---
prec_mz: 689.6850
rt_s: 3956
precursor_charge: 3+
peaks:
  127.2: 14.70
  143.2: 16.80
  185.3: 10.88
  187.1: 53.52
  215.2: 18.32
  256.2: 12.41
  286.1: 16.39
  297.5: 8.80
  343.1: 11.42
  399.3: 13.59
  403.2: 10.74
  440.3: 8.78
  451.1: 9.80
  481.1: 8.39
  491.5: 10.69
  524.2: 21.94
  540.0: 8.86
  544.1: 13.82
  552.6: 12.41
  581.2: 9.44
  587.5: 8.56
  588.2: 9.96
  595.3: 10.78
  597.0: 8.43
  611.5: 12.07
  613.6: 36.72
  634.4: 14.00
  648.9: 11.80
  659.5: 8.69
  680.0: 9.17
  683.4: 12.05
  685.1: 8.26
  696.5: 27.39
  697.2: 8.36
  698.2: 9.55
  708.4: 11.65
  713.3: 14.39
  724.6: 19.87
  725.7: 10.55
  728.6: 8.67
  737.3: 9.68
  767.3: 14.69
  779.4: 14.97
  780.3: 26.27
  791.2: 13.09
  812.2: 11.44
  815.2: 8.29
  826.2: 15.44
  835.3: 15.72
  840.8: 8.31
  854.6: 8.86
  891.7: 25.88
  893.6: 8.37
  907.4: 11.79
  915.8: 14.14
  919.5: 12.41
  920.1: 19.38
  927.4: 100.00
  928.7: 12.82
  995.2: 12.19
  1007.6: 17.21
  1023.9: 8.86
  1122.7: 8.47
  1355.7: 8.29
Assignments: y8 at 927.4, a2 at 187.1, y11^2 at 613.6, y6 at 696.5, y16^2 at 891.7, y4 at 524.2, b2 at 215.2, b3 at 286.1, y15^2 at 835.3, y7 at 767.3, b4 at 399.3, b9 at 928.7, y12 at 1355.7
Proposed sequence: TIALANKESLVC(+57.02)AGDAFMR
ID confidence: confident
Could also be: none
Modified residues: carbamidomethylation on C12; Theoretical neutral mass: 2066.0289 Da; Precursor error: +2.1 ppm; Residues whose order the peaks leave open: T1-I2, A5-K7, L10-V11, G14-D15, A16-R19

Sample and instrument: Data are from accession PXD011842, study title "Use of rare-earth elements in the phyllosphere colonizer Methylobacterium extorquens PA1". Sample origin: Methylorubrum extorquens PA1. Sample conditions: strain: PA1; material: bacterial cells. Enzymatic digestion was performed using trypsin. The instrument was Orbitrap Fusion, and the fragmentation method was HCD. The fragment scans are low resolution (about ±0.5 m/z).